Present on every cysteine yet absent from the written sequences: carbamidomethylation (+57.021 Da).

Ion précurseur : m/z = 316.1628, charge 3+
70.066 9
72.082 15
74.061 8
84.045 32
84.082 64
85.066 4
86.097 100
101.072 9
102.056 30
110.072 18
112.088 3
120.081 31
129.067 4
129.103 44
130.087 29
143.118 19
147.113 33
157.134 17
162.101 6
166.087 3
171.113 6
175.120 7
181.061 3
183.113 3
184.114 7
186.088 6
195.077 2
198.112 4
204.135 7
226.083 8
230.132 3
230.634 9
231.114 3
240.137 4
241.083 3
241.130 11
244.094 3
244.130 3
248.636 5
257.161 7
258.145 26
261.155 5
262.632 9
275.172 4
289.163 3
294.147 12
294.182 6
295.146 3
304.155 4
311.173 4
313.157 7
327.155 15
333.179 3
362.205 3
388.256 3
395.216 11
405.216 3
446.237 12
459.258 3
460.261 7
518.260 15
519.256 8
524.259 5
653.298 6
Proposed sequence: TRHEEFK, probability 95%
Modified residues: none
Error: -0.3 ppm
Backbone bonds with an ion: 4 of 6
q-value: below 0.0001
Protein: Nucleobindin-2 (NUCB2, P80303)
Species: Homo sapiens
Measured neutral mass: 945.467 Da
Order taken from the database: T1-H3
Fragment ions:
74.061: y1++
84.045: imm E-H2O
84.082: imm K-NH3
102.056: imm E
110.072: imm H
112.088: imm R-NH3
120.081: imm F
129.103: y1-H2O+
130.087: y1-NH3+
147.113: y1+
198.112: b3++
241.130: b2-NH3+
262.632: b4++
294.182: y2+
327.155: b5++
395.216: b3+
405.216: y3-H2O+
524.259: b4+
653.298: b5+

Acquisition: This sample is of Homo sapiens origin. Experimental condition: time: 7 h; method: label-free. Protease for the digest: trypsin. MS2 fragmentation method: HCD.